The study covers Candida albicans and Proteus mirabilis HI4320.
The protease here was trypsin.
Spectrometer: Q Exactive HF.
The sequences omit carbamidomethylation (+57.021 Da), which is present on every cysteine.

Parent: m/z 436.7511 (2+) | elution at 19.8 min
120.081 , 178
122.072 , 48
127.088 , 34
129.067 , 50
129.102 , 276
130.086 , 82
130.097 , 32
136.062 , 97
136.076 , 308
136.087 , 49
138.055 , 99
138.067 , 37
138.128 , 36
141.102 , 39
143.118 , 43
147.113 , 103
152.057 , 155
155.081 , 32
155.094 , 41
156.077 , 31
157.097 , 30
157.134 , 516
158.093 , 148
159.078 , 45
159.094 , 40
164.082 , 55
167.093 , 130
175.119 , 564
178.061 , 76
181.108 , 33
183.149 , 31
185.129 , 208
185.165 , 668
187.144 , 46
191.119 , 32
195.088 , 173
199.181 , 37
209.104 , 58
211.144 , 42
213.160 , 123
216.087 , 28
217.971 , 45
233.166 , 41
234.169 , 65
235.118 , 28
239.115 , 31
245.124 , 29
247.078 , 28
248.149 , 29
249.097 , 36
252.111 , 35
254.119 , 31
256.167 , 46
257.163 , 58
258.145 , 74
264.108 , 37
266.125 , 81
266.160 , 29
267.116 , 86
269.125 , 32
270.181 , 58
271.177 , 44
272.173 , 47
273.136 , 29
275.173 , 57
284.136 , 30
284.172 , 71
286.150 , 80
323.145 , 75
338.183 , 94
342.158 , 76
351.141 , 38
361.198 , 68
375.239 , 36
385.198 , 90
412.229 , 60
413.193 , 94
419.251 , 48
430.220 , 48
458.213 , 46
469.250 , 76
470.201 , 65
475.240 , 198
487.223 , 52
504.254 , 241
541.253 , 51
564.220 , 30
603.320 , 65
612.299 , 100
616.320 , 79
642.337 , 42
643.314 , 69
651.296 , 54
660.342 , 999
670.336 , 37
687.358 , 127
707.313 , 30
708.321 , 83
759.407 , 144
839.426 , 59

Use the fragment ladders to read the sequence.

The precursor sits at m/z 436.7511 with charge 2+, so the neutral mass is 871.488 Da.

Stepping through the y ions from the C-terminus, beginning from water plus a proton (19.018):
y1 175.119: +156.101 = R
y 504.254: +329.135 = an unread stretch
y 603.320: +99.066 = V
y 660.342: +57.022 = G
y 759.407: +99.065 = V
Last y ion to whole peptide (MH+): 113.09 = L/I

b series, N-terminal residue first, counted from a proton (1.007):
b2 213.160: +212.153 = perhaps L/I + V (order unknown)
b3 270.181: +57.021 = G

Reading, N- to C-terminus: LVGV<gap 329.135>R (unresolved stretches are given as masses). L stands for leucine or isoleucine, which have the same mass.

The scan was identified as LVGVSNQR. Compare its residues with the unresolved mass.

- SNQ: calculated 329.134, observed 329.135
The peptide's calculated mass is 871.488 Da.

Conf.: 0.99
Marked peaks: {"660.342": "y(6)", "185.165": "a(2)", "175.119": "y(1)", "504.254": "y(4)", "158.093": "y(1)-NH3", "759.407": "y(7)", "213.160": "b(2)", "286.150": "y(2)-NH3", "643.314": "y(6)-NH3", "603.320": "y(5)", "270.181": "b(3)", "487.223": "y(4)-NH3", "256.167": "int. VGV", "642.337": "y(6)-H2O"}